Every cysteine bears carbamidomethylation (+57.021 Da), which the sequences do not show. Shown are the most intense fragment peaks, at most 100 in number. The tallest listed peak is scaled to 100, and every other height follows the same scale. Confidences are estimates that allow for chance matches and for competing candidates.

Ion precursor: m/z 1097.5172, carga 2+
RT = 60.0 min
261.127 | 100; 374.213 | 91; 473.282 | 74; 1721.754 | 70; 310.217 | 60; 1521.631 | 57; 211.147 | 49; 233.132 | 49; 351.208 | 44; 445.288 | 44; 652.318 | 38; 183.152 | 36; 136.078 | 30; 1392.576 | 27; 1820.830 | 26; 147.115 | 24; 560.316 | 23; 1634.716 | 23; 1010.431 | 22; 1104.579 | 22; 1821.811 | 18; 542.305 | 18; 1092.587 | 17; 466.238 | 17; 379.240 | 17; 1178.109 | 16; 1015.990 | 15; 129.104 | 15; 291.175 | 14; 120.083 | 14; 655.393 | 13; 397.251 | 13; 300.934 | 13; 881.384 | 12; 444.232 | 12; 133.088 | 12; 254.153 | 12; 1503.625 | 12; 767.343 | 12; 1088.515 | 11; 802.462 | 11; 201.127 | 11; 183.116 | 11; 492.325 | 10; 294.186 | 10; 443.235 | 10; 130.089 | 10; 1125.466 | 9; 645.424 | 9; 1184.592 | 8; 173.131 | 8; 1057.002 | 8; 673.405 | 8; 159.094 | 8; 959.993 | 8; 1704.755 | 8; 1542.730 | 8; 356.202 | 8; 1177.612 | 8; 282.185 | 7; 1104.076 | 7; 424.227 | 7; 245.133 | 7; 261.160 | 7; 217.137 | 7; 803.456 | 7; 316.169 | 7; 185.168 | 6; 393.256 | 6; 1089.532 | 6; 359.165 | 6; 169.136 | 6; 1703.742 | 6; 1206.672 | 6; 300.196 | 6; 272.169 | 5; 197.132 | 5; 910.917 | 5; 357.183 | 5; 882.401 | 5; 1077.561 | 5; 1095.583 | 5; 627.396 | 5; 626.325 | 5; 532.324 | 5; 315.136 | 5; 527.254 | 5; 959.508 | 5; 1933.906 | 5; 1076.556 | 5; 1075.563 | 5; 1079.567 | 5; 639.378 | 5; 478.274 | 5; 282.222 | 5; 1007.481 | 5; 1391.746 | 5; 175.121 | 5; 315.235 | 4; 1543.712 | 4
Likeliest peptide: YPIVSIED[Dehydrated]GLDENDWDGFK
Est. probability: 80%
Also possible: other 20%
Neutral mass: 2193.020 Da
Explained peaks:
120.083: imm(F)
129.104: y1-H2O
130.089: y1-NH3
136.078: imm(Y)
147.115: y1
159.094: imm(W)
173.131: internal-SI-CO
183.116: internal-SI-H2O
183.152: internal-PI-CO
201.127: internal-SI
211.147: internal-PI
233.132: a2
261.127: b2
282.185: internal-IVS-H2O
294.186: y2
300.196: internal-IVS
310.217: internal-PIV
351.208: y3
356.202: b3-H2O
374.213: b3
397.251: internal-PIVS
445.288: a4
466.238: y4
473.282: b4
532.324: a5
542.305: b5-H2O
560.316: b5
639.378: internal-PIVSIE
652.318: y5
655.393: b6-H2O
673.405: b6
767.343: y6
881.384: y7
910.917: y16^2+
1007.481: y18-NH3^2+
1010.431: y8
1015.990: y18^2+
1088.515: precursor-H2O^2+
1125.466: y9
1184.592: b11
1392.576: y12
1503.625: y13-H2O
1521.631: y13
1542.730: b14
1634.716: y14
1703.742: y15-H2O
1704.755: y15-H2O 13C
1721.754: y15
1820.830: y16
1933.906: y17

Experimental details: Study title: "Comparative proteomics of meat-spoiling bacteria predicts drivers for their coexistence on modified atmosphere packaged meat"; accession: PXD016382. Recorded for this sample: material: bacterial cells; medium: meat simulation medium; time: exponential growth phase. The peptides come from proteins digested with trypsin. Peptides were fragmented with HCD and the spectra were recorded on Q Exactive HF-X.